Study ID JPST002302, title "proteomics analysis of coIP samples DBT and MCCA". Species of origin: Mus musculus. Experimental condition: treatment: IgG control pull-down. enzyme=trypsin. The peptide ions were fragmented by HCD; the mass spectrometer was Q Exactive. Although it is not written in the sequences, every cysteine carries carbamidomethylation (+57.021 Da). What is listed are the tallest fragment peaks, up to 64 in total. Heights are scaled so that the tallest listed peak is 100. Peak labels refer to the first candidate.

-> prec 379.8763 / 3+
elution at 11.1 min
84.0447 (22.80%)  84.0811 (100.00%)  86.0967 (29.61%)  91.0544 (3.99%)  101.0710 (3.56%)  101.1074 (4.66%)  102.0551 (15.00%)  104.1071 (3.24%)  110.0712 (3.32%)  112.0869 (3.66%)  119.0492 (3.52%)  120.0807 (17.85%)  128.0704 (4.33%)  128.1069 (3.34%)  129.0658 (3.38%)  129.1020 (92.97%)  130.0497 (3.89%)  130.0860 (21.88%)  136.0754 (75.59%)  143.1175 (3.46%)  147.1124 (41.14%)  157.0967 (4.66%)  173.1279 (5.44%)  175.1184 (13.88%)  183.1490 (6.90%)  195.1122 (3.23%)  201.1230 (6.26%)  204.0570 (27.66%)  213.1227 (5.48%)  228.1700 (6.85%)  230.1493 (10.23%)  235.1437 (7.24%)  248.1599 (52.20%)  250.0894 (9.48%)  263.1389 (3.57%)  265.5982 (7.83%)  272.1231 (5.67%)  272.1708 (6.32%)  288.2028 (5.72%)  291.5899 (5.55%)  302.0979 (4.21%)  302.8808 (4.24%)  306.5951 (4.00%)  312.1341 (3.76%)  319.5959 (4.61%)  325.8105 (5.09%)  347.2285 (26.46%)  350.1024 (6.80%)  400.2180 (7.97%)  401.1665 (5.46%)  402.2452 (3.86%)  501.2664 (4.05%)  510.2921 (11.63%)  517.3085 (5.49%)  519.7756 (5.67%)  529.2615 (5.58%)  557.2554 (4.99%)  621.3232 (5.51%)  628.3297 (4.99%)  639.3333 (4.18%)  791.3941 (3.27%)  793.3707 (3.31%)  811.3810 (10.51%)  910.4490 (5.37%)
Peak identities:
147.1124: y1 +K
248.1599: y2 +T
347.2285: y3 +V
510.2921: y4 +Y
639.3333: y5 +E
811.3810: y7 +GN[Deamidated]
910.4490: y8 +V
519.7756: y9(2+) +K
228.1700: b2 +VK
628.3297: b6
791.3941: b7 +Y
129.1020: y1-H2O
130.0860: y1-NH3
230.1493: y2-H2O
621.3232: y5-H2O
793.3707: y7-H2O
272.1231: internal VGN[Deamidated]
302.0979: internal GN[Deamidated]E
400.2180: internal KVGN[Deamidated]
401.1665: internal VGN[Deamidated]E
84.0447: immonium E-H2O
84.0811: immonium K-NH3
101.1074: immonium K
102.0551: immonium E
136.0754: immonium Y
Candidates, best first: {"VKVGN[Deamidated]EYVTK": "firm"}
Elemental formula: C51H84N12O17
Calculated mass: 1136.6077 Da
Error: -0.6 ppm
Intensity explained: 68%
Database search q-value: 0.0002
Measured neutral mass: 1136.607 Da